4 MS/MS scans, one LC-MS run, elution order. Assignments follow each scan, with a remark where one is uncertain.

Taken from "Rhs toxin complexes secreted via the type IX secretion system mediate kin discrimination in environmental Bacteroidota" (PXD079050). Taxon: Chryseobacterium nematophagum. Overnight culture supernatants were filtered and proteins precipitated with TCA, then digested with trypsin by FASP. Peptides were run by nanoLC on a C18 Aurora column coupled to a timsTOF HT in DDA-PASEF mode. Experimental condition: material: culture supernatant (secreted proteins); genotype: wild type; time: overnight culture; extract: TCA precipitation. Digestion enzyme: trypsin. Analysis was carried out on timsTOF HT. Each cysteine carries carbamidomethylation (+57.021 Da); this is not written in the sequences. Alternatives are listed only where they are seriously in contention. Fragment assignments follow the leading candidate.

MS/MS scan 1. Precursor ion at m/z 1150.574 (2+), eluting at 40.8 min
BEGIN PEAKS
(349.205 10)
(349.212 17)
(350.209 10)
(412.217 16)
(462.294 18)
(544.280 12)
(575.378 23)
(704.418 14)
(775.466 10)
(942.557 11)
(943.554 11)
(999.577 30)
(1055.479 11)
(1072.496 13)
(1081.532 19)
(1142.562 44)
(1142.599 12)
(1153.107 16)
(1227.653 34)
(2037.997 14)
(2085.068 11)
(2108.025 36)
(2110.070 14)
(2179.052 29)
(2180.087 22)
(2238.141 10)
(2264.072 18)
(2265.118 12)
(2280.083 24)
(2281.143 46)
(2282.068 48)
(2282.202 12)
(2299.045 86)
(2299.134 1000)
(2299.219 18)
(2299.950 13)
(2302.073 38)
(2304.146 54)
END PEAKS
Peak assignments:
  349.205 y3
  412.217 b4-H2O
  462.294 y4
  544.280 b5
  575.378 y5
  704.418 y6
  775.466 y7
  943.554 y9
  1055.479 b10-NH3
  1072.496 b10
  2085.068 y20
ID: TNTINDENGINNGPAAQ(deam)LITTK, 0.55; else TNTINDENGINN(deam)GPAAQLITTK, 0.20; else TNTINDEN(deam)GINNGPAAQLITTK, 0.10
Same sequence; the site is what is uncertain.
Source protein: Thiol-activated cytolysin (D1632_04095, A0A3M7LHV7)

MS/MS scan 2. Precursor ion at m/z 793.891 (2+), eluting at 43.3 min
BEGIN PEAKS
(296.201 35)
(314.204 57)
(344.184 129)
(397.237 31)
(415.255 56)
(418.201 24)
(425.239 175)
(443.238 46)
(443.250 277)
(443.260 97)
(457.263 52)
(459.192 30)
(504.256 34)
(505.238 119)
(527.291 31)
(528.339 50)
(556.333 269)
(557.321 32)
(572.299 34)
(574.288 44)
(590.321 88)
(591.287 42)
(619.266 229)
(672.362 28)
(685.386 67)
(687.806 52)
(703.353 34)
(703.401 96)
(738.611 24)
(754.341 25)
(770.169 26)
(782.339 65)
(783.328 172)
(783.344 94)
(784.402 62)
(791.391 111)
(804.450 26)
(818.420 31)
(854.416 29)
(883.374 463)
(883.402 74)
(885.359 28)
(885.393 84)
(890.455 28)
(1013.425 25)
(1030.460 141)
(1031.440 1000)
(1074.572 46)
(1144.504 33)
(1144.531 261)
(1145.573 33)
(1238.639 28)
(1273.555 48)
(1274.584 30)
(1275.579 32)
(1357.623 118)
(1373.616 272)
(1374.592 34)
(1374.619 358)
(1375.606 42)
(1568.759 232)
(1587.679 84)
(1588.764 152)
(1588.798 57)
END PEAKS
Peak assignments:
  296.201 b3-H2O
  314.204 b3
  415.255 a4
  418.201 y3
  425.239 b4-H2O
  443.250 b4
  457.263 int(ITEI)
  505.238 y4
  528.339 a5
  556.333 b5
  685.386 b6-H2O
  687.806 y11++
  703.401 b6
  783.328 y6
  804.450 b7
  1013.425 y8-H2O
  1031.440 y8
  1144.531 y9
  1273.555 y10
  1374.619 y11
ID: VITEIFTYDSQ(deam)NR, 0.55; else VITEIFTYDSQN(deam)R, 0.45
Same sequence; the site is what is uncertain.

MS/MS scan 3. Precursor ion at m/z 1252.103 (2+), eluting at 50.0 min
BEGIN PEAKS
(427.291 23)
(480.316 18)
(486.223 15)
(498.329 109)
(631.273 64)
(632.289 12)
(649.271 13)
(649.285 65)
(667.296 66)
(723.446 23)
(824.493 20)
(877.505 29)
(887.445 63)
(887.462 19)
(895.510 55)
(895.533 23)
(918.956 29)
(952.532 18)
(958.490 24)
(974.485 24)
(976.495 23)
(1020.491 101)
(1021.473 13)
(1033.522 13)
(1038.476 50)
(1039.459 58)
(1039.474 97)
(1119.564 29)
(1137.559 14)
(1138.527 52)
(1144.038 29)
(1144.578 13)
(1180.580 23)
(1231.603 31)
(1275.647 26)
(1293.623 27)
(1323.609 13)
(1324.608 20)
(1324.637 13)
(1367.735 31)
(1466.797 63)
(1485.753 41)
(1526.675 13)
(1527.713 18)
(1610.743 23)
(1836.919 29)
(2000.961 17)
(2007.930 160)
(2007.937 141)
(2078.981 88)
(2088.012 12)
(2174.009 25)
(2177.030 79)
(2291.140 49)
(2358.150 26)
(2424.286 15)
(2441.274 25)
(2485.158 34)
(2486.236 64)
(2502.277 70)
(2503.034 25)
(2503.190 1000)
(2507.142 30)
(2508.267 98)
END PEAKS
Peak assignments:
  486.223 b5-H2O
  649.285 b6-H2O
  667.296 b6
  887.445 y8
  918.956 y17++
  958.490 b9-H2O
  974.485 y9
  976.495 b9
  1033.522 b10
  1144.038 y21++
  1180.580 b11
  1323.609 y12
  1324.608 y12 M+1
  1527.713 y14
  1836.919 y17
  2174.009 y20
  2503.190 prec
ID: ESISSYPVLGFYDASPENTQ(deam)VAK, 0.35; else ESISSYPVLGFYDASPEN(deam)TQVAK, 0.30
Same sequence; the site is what is uncertain.

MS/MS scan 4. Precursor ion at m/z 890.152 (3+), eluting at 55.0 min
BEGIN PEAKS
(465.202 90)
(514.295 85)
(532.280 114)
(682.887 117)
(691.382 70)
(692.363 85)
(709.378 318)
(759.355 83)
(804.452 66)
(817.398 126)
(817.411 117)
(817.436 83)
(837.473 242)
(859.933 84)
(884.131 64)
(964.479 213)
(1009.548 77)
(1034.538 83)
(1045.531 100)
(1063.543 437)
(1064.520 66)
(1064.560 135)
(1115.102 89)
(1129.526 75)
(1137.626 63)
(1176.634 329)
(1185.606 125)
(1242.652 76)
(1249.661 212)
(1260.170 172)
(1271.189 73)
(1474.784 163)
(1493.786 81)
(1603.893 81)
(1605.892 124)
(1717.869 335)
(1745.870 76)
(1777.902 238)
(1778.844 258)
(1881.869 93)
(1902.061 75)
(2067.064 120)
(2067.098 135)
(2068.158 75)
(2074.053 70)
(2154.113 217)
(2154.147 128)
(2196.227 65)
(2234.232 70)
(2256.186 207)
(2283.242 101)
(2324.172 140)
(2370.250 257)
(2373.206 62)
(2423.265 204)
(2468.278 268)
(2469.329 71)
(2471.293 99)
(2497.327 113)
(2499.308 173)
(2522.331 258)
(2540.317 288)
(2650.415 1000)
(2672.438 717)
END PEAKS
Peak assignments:
  514.295 b5
  532.280 b10++
  682.887 y12++
  691.382 y6-H2O
  692.363 y6-NH3
  709.378 y6
  817.411 b8
  837.473 y7
  859.933 b16++
  884.131 prec-H2O+++
  964.479 b9
  1034.538 y18++
  1045.531 b10-H2O
  1063.543 b10
  1176.634 b11
  1185.606 y21++
  1474.784 y13-H2O
  1605.892 y14
  2074.053 b19
  2256.186 y20
  2324.172 b21
  2370.250 y21
  2423.265 b22
  2469.329 y22
  2522.331 b23
  2540.317 y23
ID: KAVNTSTDFVIQLDN(deam)AIKNSYVVK, 0.65; else KAVNTSTDFVIQ(deam)LDNAIKNSYVVK, 0.25
Same sequence; the site is what is uncertain.